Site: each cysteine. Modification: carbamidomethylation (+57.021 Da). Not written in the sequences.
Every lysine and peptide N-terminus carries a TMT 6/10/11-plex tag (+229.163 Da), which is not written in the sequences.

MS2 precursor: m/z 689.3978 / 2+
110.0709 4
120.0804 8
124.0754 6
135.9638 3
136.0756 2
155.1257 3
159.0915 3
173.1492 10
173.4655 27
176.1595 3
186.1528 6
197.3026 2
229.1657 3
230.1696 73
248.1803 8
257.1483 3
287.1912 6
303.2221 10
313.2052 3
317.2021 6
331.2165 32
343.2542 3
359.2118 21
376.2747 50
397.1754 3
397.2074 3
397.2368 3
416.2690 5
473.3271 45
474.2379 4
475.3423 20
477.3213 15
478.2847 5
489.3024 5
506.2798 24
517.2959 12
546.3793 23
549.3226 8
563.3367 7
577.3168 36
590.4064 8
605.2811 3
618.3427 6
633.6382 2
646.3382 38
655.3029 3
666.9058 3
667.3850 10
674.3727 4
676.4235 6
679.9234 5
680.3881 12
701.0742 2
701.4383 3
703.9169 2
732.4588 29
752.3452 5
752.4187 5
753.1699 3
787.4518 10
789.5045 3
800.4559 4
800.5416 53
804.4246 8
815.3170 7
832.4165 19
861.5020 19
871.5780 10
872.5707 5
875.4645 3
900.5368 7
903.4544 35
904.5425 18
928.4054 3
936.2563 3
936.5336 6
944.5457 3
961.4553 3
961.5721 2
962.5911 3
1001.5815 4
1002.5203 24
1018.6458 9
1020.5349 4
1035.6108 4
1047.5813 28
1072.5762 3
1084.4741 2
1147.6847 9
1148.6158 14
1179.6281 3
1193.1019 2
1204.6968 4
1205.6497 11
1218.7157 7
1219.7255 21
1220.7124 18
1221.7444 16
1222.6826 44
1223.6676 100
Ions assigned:
y1 376.2747
y2 475.3423
y3 546.3793
y4 732.4588
y5 861.5020
y6 1047.5813
b1 331.2165
b2 517.2959
b3 646.3382
b4 832.4165
b5 903.4544
b6 1002.5203
a1 303.2221
a2 489.3024
a3 618.3427
a4 804.4246
a5 875.4645
prec-H2O++ 680.3881
imm(W) 159.0915
tag ion 230.1696
Ranked matches:
  TWEWAVK (very strong, 99%)
Mods: only the fixed ones
Calculated monoisotopic mass: 1376.7858 Da
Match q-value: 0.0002
Taxon: Chaetomium thermophilum
Measured neutral mass: 1376.781 Da
Order not shown by the fragments: none
Probably co-isolated: EFAPLLTK/2 at m/z 688.93, with y2 477.3213, b2 506.2798, b3 577.3168, y3 590.4064, b4 674.3727, b5 787.4518, y5 800.5416, y6 871.5780, b6 900.5368, b7 1001.5815, y7 1018.6458

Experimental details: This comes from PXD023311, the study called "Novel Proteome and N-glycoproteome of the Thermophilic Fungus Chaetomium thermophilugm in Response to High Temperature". The origin of the sample is Thermochaetoides thermophila. Experimental condition: strain: CGMCC 3.17990; material: mycelium; medium: CCM medium; time: 3 days growth; temperature: 30, 50 and 55 °C mixed in one TMT set; fraction: 15. Digested with trypsin. Fragment spectra were generated by HCD and measured on Q Exactive Plus.